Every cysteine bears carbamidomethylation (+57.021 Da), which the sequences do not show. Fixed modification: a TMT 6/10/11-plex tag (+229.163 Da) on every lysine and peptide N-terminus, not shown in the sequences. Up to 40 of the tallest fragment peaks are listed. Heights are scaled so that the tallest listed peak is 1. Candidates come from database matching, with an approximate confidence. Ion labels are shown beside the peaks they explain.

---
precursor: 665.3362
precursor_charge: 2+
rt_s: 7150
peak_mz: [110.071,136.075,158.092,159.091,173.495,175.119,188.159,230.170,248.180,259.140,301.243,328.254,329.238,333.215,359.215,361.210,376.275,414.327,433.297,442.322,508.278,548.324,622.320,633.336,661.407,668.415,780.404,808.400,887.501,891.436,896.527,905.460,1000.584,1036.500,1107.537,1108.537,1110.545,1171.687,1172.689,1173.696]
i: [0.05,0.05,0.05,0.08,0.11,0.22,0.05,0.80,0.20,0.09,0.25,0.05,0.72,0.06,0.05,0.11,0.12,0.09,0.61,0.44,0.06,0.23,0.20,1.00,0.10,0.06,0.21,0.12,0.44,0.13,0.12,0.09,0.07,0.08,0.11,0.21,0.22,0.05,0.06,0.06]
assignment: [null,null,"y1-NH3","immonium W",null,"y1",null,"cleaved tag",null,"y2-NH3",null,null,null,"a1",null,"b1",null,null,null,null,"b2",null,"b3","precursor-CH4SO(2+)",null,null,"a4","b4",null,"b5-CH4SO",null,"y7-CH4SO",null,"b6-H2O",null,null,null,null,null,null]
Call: MFNWM(ox)VTR - good, 90%
Modifications: oxidation on M5; Theoretical neutral mass: 1328.6572 Da; Matched intensity: 42%; Measured neutral mass: 1328.658 Da

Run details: Taxonomy: Sus scrofa domesticus. Peptides were produced with trypsin as the protease. The spectra come from Orbitrap Fusion, and fragmentation was by HCD.